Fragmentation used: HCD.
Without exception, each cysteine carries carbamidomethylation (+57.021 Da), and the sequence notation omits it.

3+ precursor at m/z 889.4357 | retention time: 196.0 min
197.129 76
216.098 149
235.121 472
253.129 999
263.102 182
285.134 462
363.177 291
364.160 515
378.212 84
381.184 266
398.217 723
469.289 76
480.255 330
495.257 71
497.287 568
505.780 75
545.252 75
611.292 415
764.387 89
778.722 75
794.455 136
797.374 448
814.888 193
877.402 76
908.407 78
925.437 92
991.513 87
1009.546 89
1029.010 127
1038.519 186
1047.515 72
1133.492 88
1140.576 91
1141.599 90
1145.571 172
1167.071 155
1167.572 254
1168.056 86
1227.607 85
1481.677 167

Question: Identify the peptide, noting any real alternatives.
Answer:
1) FHLVPSINTMSGSQELQWMVQPH [secure]

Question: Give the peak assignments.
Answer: y2 (253.13), y3 (381.18), y4 (480.26), y5 (611.29), y6 (797.37), y7 (925.44), y8 (1038.52), y9 (1167.57), b2 (285.13), b3 (398.22), b4 (497.29), b7 (794.46), b9 (1009.55), b10 (1140.58), b11 (1227.61), b15^2 (814.89), y3-H2O (363.18), y3-NH3 (364.16), y7-NH3 (908.41), a4 (469.29), internal VP (197.13), internal NT (216.10), internal QWMV (545.25)

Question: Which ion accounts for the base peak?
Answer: The m/z 253.129 peak is y2, meaning the last 2 residues (PH), charge 1+.

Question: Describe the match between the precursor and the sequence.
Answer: The calculated m/z comes out at 889.4333, for an error of +2.7 ppm.

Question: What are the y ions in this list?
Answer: y2, y3, y4, y5, y6, y7, y8 and y9.